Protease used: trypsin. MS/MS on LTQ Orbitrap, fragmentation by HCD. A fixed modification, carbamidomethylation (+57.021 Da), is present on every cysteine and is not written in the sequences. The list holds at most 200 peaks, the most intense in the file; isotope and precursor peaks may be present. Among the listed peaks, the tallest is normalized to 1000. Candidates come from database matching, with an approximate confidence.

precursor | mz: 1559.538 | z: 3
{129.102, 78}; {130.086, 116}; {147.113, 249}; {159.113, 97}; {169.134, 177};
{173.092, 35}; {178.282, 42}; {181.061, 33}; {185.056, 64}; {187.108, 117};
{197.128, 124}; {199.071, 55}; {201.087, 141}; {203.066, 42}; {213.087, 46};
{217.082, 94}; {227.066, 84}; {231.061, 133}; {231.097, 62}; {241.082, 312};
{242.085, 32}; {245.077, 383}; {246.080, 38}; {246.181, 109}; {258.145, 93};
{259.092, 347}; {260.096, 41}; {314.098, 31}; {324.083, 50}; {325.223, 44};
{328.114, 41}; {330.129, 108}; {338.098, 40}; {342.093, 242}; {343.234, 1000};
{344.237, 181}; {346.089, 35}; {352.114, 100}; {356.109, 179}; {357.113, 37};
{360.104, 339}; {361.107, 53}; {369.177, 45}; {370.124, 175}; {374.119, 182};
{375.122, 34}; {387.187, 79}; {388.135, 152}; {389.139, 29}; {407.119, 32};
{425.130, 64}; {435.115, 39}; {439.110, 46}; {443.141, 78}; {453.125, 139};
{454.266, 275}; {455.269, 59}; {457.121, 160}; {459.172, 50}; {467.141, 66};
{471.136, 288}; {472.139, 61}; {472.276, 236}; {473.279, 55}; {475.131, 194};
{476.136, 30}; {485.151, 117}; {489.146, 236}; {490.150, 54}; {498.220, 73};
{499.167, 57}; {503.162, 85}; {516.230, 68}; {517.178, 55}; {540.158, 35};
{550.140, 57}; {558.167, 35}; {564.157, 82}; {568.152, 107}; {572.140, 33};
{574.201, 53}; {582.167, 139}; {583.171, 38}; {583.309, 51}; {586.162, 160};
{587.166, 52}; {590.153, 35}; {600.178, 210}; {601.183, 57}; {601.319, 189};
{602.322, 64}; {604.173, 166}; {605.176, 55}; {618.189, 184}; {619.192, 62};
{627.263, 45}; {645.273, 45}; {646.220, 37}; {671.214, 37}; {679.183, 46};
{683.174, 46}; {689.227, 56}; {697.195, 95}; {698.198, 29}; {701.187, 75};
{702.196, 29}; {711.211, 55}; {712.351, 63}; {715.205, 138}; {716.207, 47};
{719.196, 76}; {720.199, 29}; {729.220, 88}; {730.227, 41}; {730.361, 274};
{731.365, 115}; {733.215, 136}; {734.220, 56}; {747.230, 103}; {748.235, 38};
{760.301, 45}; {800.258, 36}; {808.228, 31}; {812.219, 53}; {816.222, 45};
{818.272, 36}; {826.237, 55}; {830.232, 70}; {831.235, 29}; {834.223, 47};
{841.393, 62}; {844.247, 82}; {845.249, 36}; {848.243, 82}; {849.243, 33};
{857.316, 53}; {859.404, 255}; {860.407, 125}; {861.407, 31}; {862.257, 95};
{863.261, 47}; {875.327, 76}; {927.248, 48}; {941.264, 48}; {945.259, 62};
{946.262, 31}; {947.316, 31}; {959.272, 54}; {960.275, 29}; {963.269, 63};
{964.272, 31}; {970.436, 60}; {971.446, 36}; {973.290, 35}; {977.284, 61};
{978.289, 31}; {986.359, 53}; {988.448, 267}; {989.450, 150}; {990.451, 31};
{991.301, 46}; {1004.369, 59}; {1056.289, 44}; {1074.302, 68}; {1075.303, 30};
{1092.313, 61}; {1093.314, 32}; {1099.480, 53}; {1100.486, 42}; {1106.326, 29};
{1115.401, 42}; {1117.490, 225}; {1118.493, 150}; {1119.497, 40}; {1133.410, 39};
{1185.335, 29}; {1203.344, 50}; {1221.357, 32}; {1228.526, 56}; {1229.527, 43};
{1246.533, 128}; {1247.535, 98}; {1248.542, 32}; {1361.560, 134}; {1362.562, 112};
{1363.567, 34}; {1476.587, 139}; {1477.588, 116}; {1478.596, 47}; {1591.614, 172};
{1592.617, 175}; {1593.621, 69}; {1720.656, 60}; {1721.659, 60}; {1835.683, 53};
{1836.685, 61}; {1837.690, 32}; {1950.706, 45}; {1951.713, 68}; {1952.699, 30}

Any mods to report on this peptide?
No, nothing to report.

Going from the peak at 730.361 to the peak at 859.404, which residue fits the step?
The residue matching the gap of 129.043 is glutamate (E), residue mass 129.043.

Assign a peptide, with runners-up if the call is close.
SVAEEEDDEEEDEDDEDEDDEEEDDEDDDEEEEEEEPVK
Match confidence: 0.99

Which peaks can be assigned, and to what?
- 129.102: y1-H2O
- 130.086: y1-NH3
- 147.113: y1
- 159.113: a2
- 187.108: b2
- 246.181: y2
- 258.145: b3
- 325.223: y3-H2O
- 330.129: internal AEE
- 342.093: internal EDD-H2O
- 343.234: y3
- 344.237: y3 13C
- 346.089: internal DDD
- 356.109: internal EED-H2O
- 357.113: internal EED-H2O 13C
- 360.104: internal EDD
- 361.107: internal EDD 13C
- 369.177: b4-H2O
- 370.124: internal EEE-H2O
- 374.119: internal EED
- 375.122: internal EED 13C
- 387.187: b4
- 388.135: internal EEE
- 389.139: internal EEE 13C
- 454.266: y4-H2O
- 455.269: y4-H2O 13C
- 459.172: internal AEEE
- 472.276: y4
- 473.279: y4 13C
- 475.131: internal DEDD
- 476.136: internal DEDD 13C
- 489.146: internal EEDD
- 490.150: internal EEDD 13C
- 498.220: b5-H2O
- 503.162: internal EEED
- 516.230: b5
- 517.178: internal EEEE
- 583.309: y5-H2O
- 601.319: y5
- 602.322: y5 13C
- 627.263: b6-H2O
- 645.273: b6
- 712.351: y6-H2O
- 730.361: y6
- 731.365: y6 13C
- 760.301: b7
- 841.393: y7-H2O
- 857.316: b8-H2O
- 859.404: y7
- 860.407: y7 13C
- 861.407: y7 13C2
- 875.327: b8
- 970.436: y8-H2O
- 971.446: y8-H2O 13C
- 986.359: b9-H2O
- 988.448: y8
- 989.450: y8 13C
- 990.451: y8 13C2
- 1004.369: b9
- 1099.480: y9-H2O
- 1100.486: y9-H2O 13C
- 1115.401: b10-H2O
- 1117.490: y9
- 1118.493: y9 13C
- 1119.497: y9 13C2
- 1133.410: b10
- 1228.526: y10-H2O
- 1229.527: y10-H2O 13C
- 1246.533: y10
- 1247.535: y10 13C
- 1248.542: y10 13C2
- 1361.560: y11
- 1362.562: y11 13C
- 1363.567: y11 13C2
- 1476.587: y12
- 1477.588: y12 13C
- 1478.596: y12 13C2
- 1591.614: y13
- 1592.617: y13 13C
- 1593.621: y13 13C2
- 1720.656: y14
- 1721.659: y14 13C
- 1835.683: y15
- 1836.685: y15 13C
- 1837.690: y15 13C2
- 1950.706: y16
- 1951.713: y16 13C

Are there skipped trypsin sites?
None present.

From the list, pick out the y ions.
y1, y2, y3, y4, y5, y6, y7, y8, y9, y10, y11, y12, y13, y14, y15 and y16.

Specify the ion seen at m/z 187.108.
The identity of the m/z 187.108 peak is b2: the first 2 residues (SV), charge 1+.

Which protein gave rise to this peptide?
Nucleolin (Ncl, P09405), residues 238 to 276.